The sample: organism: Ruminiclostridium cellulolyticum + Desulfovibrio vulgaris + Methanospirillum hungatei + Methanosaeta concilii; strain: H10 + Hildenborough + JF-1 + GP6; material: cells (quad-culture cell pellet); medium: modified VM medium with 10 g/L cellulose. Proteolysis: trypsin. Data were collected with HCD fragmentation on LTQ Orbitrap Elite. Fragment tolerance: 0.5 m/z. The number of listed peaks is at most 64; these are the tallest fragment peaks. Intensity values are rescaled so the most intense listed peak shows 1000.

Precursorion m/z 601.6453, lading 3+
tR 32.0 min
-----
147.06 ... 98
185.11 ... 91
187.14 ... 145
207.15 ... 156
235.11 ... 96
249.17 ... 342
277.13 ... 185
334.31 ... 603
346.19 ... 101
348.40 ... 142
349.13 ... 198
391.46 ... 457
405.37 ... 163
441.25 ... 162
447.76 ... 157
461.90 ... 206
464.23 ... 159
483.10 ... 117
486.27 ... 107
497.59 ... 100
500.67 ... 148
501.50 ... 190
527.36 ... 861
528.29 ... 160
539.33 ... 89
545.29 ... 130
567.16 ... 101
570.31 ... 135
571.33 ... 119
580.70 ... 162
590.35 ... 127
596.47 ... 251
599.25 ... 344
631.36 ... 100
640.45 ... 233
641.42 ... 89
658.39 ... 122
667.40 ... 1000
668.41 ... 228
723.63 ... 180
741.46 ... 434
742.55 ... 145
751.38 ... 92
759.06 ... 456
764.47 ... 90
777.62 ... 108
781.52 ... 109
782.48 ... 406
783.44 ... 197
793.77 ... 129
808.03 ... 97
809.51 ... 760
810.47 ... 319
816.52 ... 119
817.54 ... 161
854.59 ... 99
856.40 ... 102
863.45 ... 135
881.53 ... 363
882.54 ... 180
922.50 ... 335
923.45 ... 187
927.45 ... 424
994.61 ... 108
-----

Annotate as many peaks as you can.
y1	147.06
y4	346.19
y6	570.31
y7	667.40
y7++	334.31
y8	782.48
y8++	391.46
y9	881.53
y9++	441.25
y10	994.61
b3	349.13
b4	486.27
b5	599.25
b7	809.51
b7++	405.37
b8	922.50
b8++	461.90
y2-NH3	187.14
y7 isotope	668.41
y8 isotope	783.44
b7 isotope	810.47
y9 isotope	882.54
b8 isotope	923.45

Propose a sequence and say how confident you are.
NM[Oxidation]SHLPIIVDPSHAAGK, 99%